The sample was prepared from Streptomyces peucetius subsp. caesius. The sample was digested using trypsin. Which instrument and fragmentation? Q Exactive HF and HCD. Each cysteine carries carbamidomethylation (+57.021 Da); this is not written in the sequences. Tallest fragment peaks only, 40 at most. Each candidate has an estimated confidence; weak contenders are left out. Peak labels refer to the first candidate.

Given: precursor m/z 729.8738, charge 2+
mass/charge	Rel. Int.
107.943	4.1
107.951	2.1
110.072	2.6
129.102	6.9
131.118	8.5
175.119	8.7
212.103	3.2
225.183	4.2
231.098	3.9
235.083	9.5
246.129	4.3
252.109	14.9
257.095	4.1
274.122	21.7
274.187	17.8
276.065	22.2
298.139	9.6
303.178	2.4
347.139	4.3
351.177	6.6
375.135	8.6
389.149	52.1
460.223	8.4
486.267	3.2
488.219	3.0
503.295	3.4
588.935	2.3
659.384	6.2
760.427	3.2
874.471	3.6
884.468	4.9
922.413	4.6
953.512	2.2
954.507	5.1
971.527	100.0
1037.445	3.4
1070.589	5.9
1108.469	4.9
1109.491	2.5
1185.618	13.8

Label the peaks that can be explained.
y(1) = 175.119 | y(2) = 303.178 | y(4) = 503.295 | y(6) = 659.384 | y(7) = 760.427 | y(8) = 874.471 | y(9) = 971.527 | y(9)++ = 486.267 | y(10) = 1070.589 | y(11) = 1185.618 | b(2) = 274.122 | b(3) = 389.149 | b(4) = 488.219 | y(9)-H2O = 953.512 | y(9)-NH3 = 954.507 | a(2) = 246.129 | a(4) = 460.223 | internal PN = 212.103 | internal CD = 276.065 | internal CDV = 375.135

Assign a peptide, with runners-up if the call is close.
ICDVPNTGVTVQR
Match confidence: 0.99
Probable co-eluting peptide: NHVLEQLDKADSTTDEDVR, charge 3, m/z 729.02; its peaks: b(2) = 252.109 | y(2) = 274.187 | b(3) = 351.177 | y(8) = 922.413 | y(9) = 1037.445 | y(10) = 1108.469